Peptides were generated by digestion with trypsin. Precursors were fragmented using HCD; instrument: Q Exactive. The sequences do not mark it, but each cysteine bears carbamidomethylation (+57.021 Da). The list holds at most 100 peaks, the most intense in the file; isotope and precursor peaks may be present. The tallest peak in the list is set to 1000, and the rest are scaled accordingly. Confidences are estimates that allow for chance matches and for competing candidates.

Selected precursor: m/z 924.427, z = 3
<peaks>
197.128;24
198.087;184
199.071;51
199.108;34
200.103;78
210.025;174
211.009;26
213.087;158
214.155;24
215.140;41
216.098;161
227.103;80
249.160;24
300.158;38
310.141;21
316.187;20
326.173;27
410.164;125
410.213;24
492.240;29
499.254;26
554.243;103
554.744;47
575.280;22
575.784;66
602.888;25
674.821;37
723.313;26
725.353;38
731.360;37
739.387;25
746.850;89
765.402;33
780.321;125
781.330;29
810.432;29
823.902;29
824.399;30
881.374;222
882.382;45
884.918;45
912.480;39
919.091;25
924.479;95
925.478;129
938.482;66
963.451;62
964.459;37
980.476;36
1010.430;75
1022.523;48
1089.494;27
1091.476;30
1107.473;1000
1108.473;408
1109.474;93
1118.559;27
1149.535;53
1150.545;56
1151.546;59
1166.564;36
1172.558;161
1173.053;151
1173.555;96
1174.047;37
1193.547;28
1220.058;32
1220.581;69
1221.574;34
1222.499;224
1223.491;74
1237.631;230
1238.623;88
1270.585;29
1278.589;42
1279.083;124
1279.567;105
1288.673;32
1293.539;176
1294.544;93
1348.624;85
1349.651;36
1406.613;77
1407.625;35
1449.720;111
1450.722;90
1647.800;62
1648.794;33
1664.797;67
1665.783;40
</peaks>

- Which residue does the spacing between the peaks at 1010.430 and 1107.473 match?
  Spacing 97.043 -> proline (P), residue mass 97.053.

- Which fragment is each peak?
  492.240 y3 +WMR
723.313 y5 +CA
780.321 y6 +G
881.374 y7 +T
1010.430 y8 +E
1107.473 y9 +P
554.243 y9++
1222.499 y10 +D
1293.539 y11 +A
1406.613 y12 +L
1172.558 y20++
1278.589 y22++ +PD
216.098 b2 +QS
980.476 b9
1166.564 b10 +W
1664.797 b15
198.087 b2-H2O
199.071 b2-NH3
410.164 b4-H2O
963.451 b9-NH3
1149.535 b10-NH3
575.280 b10-NH3++
1220.581 b11-NH3
1348.624 b12-NH3
674.821 b12-NH3++
731.360 b13-NH3++
1647.800 b15-NH3
823.902 b15-H2O++
199.108 int. PE-CO
200.103 int. AQ
213.087 int. PD
227.103 int. PE
300.158 int. LAD
310.141 int. PDP
326.173 int. DPI
739.387 int. PIDRAW
554.744 y9++ iso1
781.330 y6 iso1
824.399 b15-H2O++ iso1
882.382 y7 iso1
964.459 b9-NH3 iso1
1108.473 y9 iso1
1109.474 y9 iso2
1150.545 b10-NH3 iso1
1151.546 b10-NH3 iso2
1173.053 y20++ iso1
1173.555 y20++ iso2
1174.047 y20++ iso3
1279.083 y22++ iso1
1294.544 y11 iso1
1407.625 y12 iso1
1648.794 b15-NH3 iso1

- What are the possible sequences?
  QSPDPIDRAWAQLADPETGCAWMR
Confidence: 99%
Alternatives: none close

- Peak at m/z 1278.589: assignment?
  That peak, m/z 1278.589, is y22++: the last 22 residues (PDPIDRAWAQLADPETGCAWMR), charge 2+.

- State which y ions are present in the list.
  y3, y5, y6, y7, y8, y9, y10, y11, y12, y20 and y22.

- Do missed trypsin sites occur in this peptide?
  The enzyme failed to cut after R8, giving a count of 1.